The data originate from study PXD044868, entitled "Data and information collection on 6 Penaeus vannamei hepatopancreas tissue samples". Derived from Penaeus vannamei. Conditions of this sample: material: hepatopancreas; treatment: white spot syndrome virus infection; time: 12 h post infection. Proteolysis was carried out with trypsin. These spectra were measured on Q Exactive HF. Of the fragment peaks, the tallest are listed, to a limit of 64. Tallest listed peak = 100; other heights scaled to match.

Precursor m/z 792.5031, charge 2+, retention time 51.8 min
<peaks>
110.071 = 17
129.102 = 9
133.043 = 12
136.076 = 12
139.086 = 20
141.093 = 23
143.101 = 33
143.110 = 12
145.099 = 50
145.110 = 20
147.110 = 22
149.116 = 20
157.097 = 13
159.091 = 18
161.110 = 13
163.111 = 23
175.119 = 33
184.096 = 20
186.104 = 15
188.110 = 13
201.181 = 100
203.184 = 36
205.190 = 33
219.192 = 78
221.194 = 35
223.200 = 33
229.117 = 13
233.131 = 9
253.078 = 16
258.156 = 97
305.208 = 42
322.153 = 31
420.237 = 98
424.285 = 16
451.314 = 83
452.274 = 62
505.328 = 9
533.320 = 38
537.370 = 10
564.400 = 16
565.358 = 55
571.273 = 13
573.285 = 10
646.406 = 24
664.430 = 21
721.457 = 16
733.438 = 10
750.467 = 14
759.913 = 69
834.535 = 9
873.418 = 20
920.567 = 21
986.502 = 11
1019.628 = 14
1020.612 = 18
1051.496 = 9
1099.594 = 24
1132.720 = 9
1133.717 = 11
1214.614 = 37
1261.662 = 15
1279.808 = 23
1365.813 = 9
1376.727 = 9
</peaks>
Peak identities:
424.285	a1
451.314	y1
452.274	b1
537.370	a2
564.400	y2
565.358	b2
664.430	b3
721.457	b4
733.438	y4-NH3
750.467	y4
834.535	b5
920.567	y6
1019.628	y7
1020.612	b7
1132.720	y8
1133.717	y8 M+1
Likeliest peptide: (itraq8)-FIVGLGEIK(itraq8)
Estimated probability: 99%
Mass error: +0.5 ppm
Share of listed intensity explained: 22%
Bond coverage: 7 of 8
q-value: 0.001
Protein's organism: Penaeus vannamei
Stretches of unproven order: G6-E7